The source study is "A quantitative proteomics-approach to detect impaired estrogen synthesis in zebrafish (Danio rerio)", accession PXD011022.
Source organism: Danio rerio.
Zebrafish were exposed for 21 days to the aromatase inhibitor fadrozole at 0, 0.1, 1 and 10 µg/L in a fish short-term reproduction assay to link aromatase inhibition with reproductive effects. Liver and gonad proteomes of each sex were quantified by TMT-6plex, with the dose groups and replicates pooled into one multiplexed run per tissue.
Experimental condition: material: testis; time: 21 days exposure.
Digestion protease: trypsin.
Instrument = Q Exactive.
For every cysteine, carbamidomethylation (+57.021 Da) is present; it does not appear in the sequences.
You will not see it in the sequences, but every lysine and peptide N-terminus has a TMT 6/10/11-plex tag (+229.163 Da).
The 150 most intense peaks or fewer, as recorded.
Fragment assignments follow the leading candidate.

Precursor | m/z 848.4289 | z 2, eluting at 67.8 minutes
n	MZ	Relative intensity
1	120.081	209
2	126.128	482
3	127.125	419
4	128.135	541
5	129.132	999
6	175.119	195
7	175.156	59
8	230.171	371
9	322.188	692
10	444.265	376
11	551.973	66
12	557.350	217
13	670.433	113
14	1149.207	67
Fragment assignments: 129.132 (reporter) | 322.188 (y2+) | 128.135 (reporter) | 126.128 (reporter) | 127.125 (reporter) | 444.265 (b2+) | 230.171 (cleaved tag) | 557.350 (b3+) | 120.081 (imm. F) | 175.119 (y1+) | 670.433 (b4+)
First choice: VDILENQAM[Oxidation]DFR
Assignment confidence: 90%
Could also be: nothing close
Modified residues: oxidation on M9
Chemical formula: C70[13C]4H119N18[15N]O24S
Monoisotopic mass: 1694.8501 Da
Explained intensity: 96%
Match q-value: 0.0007
Residues the ladder does not order: V1-D2, E5-D10